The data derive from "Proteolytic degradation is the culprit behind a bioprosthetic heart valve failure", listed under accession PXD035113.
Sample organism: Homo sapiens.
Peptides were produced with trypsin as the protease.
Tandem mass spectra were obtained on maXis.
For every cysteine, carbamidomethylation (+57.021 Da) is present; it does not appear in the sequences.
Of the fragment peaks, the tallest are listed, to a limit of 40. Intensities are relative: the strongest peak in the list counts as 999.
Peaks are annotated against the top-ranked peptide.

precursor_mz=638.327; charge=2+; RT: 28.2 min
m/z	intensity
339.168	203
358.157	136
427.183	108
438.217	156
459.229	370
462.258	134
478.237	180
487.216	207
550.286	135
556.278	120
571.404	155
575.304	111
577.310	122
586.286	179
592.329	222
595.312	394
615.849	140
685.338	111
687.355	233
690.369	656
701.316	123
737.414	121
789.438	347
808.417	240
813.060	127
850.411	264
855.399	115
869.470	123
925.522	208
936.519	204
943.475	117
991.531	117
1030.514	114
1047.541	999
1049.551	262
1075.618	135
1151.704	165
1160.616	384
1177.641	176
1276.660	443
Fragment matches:
462.258  y4
690.369  y6
789.438  y7
936.519  y8
1047.541  y9
1160.616  y10
487.216  b4
586.286  b5
1030.514  y9-NH3
459.229  a4
Proposed peptide: DLQ(-17.03)FVEVTDVK (0.75); else something unlisted (0.25)
Observed mass: 1274.639 Da